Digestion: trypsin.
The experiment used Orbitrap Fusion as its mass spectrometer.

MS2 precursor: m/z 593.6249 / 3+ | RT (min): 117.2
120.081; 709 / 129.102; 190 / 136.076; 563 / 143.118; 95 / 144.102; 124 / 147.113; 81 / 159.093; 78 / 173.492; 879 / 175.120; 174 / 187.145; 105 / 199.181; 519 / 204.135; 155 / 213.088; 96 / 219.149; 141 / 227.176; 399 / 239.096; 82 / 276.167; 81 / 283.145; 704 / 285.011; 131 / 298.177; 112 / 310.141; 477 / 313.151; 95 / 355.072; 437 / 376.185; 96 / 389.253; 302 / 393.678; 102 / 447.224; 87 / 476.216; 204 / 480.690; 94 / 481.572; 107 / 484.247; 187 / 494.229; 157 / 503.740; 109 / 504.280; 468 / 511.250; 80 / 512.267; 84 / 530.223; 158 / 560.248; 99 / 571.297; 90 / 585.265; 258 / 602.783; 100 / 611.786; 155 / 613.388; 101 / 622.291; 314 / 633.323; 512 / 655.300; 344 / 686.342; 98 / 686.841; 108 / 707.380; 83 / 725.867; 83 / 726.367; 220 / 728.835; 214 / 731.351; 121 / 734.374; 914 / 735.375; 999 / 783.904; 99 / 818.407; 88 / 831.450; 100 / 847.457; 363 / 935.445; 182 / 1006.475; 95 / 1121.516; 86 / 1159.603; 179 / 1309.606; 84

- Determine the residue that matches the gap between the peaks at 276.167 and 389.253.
  The residue mass of leucine or isoleucine (L/I) is 113.084, which matches the gap of 113.086.

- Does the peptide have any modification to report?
  Modifications to report: none.

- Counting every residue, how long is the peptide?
  15 amino acid residues.

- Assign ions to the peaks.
  120.081 [immonium F], 136.076 [immonium Y], 175.120 [y1+], 276.167 [y2+], 283.145 [a2+], 310.141 [int PPD], 313.151 [int PSQ], 389.253 [y3+], 494.229 [int PPDPS], 504.280 [y4+], 571.297 [y10-H2O++], 633.323 [y5+], 686.342 [y12++], 686.841 [y12++ 13C], 725.867 [y13-H2O++], 734.374 [y6+], 847.457 [y7+], 1159.603 [y10+]

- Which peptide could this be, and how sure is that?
  FYPPDPSQLTEDITR
Certainty: very strong

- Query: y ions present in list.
  y1, y2, y3, y4, y5, y6, y7, y10 and y12.

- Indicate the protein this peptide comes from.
  Band 4.1-like protein 2 (EPB41L2, O43491), residues 296 to 310.

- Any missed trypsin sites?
  Count: 0.